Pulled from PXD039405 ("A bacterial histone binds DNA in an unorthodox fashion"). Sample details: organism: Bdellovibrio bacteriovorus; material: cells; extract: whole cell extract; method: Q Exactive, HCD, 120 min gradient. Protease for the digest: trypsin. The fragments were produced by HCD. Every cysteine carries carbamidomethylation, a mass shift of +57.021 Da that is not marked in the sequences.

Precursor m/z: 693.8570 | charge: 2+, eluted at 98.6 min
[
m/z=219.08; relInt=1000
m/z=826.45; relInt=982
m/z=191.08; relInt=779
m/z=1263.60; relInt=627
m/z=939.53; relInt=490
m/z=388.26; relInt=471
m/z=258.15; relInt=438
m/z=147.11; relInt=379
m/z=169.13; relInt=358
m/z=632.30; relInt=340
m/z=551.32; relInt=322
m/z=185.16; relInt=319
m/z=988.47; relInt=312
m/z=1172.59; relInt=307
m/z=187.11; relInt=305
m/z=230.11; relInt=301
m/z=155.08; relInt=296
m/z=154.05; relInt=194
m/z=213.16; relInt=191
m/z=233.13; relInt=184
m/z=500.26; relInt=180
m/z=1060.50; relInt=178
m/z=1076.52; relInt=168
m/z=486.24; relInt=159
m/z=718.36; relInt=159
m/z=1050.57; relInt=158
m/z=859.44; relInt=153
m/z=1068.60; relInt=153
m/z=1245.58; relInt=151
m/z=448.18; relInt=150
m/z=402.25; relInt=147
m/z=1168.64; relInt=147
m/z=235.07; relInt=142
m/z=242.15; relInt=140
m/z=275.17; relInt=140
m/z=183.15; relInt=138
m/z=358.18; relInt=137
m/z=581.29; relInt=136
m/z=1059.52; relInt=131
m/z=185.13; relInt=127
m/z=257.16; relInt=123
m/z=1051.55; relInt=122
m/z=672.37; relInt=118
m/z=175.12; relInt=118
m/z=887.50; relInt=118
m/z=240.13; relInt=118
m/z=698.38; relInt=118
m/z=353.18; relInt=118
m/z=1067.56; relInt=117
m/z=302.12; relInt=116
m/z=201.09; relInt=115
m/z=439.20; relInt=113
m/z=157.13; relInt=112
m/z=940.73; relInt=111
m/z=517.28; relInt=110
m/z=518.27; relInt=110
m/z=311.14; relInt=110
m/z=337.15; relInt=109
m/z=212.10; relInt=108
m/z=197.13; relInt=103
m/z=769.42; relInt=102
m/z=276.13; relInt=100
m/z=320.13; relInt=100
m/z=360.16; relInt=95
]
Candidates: {"M(+15.99)ATQIGAFYLQK": "99%"}
PTMs: oxidation on M1 | Formula: C63H99N15O18S | Calculated monoisotopic mass: 1385.7013 Da | Error: -1.4 ppm | Explained intensity: 50% | Backbone bonds with an ion: 10 of 11 | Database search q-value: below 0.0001 | Precursor neutral mass: 1385.699 Da
Peaks accounted for:
- b2, 219.08
- y7, 826.45
- a2, 191.08
- y8, 939.53
- y3, 388.26
- y2-NH3, 258.15
- y1, 147.11
- y4, 551.32
- internal-TQ, 230.11
- b2-CH4SO, 155.08
- y9-NH3, 1050.57
- b4, 448.18
- y10, 1168.64
- internal-QI, 242.15
- y2, 275.17
- y2-H2O, 257.16
- y5, 698.38
- b3-H2O, 302.12
- internal-GAFY, 439.20
- internal-FY, 311.14
- internal-TQ-H2O, 212.10
- y6, 769.42
- internal-GAF, 276.13
- b3, 320.13